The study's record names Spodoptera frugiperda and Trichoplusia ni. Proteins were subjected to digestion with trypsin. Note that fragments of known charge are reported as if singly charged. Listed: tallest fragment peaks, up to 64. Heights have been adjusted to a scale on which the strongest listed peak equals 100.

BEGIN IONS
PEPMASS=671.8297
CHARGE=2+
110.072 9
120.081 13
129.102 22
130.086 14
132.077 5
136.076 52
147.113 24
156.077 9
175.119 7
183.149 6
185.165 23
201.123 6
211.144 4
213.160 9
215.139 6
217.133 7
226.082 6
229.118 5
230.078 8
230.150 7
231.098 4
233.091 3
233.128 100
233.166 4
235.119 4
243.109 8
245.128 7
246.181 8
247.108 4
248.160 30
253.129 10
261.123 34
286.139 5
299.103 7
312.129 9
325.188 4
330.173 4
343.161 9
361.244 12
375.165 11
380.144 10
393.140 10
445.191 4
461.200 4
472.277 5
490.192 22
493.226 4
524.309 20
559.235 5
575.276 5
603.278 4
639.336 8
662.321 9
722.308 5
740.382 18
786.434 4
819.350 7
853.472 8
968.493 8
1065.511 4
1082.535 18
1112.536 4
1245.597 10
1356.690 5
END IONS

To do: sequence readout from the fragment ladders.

Precursor m/z 671.8297, charge 2+, neutral mass 1341.645 Da.

y ions, from the C-terminus, starting at water plus a proton (19.018):
y1 147.113: +128.095 = K
y2 248.160: +101.047 = T
y3 361.244: +113.084 = L/I
y4 524.309: +163.065 = Y
y5 639.336: +115.027 = D
y6 740.382: +101.046 = T
y7 853.472: +113.090 = L/I
y8 968.493: +115.021 = D
y9 1082.535: +114.042 = N
y10 1245.597: +163.062 = Y
How far from the last y ion to MH+? 97.06 = P

b series | from N-terminus | start H+ (1.007):
b2 261.123: +260.116 = a gap, perhaps L/I + M(+15.99), or P + Y
b3 375.165: +114.042 = N
b4 490.192: +115.027 = D
b5 603.278: +113.086 = L/I
b7 819.350: +216.072 = a gap, perhaps D + T, or E + S

Match: PYNDITDYLTK, calculated mass 1341.645 Da. Telling L from I takes more than these masses.

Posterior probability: 0.99
Ion assignments: 129.102: y1-H2O+ | 130.086: y1-NH3+ | 136.076: Y immonium | 147.113: y1+ | 201.123: internal-DI-CO | 215.139: internal-IT | 229.118: internal-DI | 230.078: internal-ND | 230.150: y2-H2O+ | 233.128: a2+ | 243.109: b2-H2O+ | 248.160: y2+ | 261.123: b2+ | 343.161: internal-NDI | 361.244: y3+ | 375.165: b3+ | 380.144: internal-TDY | 393.140: internal-YND | 445.191: internal-DITD | 490.192: b4+ | 493.226: internal-ITDY | 524.309: y4+ | 603.278: b5+ | 639.336: y5+ | 740.382: y6+ | 819.350: b7+ | 853.472: y7+ | 968.493: y8+ | 1065.511: y9-NH3+ | 1082.535: y9+ | 1245.597: y10+